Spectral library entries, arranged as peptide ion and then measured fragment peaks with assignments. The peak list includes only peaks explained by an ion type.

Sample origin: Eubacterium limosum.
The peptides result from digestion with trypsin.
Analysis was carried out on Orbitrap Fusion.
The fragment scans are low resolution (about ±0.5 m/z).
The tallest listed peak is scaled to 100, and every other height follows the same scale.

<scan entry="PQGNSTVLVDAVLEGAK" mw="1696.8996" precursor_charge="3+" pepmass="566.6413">
<mass_to_charge>275.10 399.19 404.20 405.25 448.76 506.33 507.63 517.26 518.17 541.83 557.36 585.28 591.42 616.29 617.31 648.01 684.30 685.26 687.38 712.83 741.35 776.50 797.35 798.36 802.43 803.49 901.55 902.45</mass_to_charge>
<int>22 21 46 6 73 19 15 37 9 50 17 6 85 33 9 100 22 10 17 13 30 60 23 12 37 17 11 8</int>
<ion>"y3" "b8 2+" "y4" "y4 isotope" "b9 2+" "b10 2+" "y10 2+" "y5" "y5 isotope" "b11 2+" "y11 2+" "b6" "b12 2+" "y6" "y6 isotope" "b13 2+" "b7" "b7 isotope" "y7" "b14 2+" "b15 2+" "b16 2+" "b8" "b8 isotope" "y8" "y8 isotope" "y9" "y9 isotope"</ion>
</scan>
Confidence: 99%